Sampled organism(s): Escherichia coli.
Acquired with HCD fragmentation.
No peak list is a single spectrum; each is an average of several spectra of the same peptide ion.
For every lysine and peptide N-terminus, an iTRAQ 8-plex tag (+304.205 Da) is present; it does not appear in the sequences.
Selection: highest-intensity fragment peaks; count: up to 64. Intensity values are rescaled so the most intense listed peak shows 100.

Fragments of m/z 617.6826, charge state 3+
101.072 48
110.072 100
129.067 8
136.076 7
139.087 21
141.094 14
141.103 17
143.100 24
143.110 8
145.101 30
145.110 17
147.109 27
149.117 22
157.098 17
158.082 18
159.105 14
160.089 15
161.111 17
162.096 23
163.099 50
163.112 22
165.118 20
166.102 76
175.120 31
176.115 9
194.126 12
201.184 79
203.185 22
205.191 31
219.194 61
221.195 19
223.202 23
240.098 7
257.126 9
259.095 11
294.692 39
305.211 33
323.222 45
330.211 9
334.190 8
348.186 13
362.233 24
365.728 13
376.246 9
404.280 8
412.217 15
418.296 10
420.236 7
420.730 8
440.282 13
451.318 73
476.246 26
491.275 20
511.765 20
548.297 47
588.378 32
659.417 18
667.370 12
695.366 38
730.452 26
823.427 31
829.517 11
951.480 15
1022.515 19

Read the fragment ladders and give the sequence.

The 3+ precursor at m/z 617.6826 corresponds to a neutral mass of 1850.026 Da.

y ions, from the C-terminus, starting at water plus a proton (19.018):
y1 451.318: +432.300 = K(+304.21)
y2 588.378: +137.060 = H
y3 659.417: +71.039 = A
y4 730.452: +71.035 = A
y5 829.517: +99.065 = V
Whole peptide (MH+) minus the last y ion: 1021.52 = an unassigned stretch

The b-ion series, read from the N-terminus, with a start of 1.007 (one proton):
b1 362.233: +361.226 = G with the terminal +304.21
b2 491.275: +129.042 = E
b3 548.297: +57.022 = G
b4 695.366: +147.069 = F
b5 823.427: +128.061 = Q
b6 951.480: +128.053 = Q
b7 1022.515: +71.035 = A

The sequence assigned to this spectrum is GEGFQQAVAAHK, and its computed mass is 1850.026 Da.

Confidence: very strong, 99%
Ions assigned: 110.072 [immonium H] | 451.318 [y1] | 101.072 [immonium Q] | 548.297 [b3] | 294.692 [y2^2] | 695.366 [b4] | 305.211 [whole tag] | 588.378 [y2] | 823.427 [b5] | 730.452 [y4] | 362.233 [b1] | 491.275 [b2] | 1022.515 [b7] | 659.417 [y3] | 951.480 [b6] | 365.728 [y4^2] | 667.370 [a4] | 829.517 [y5] | 330.211 [y3^2]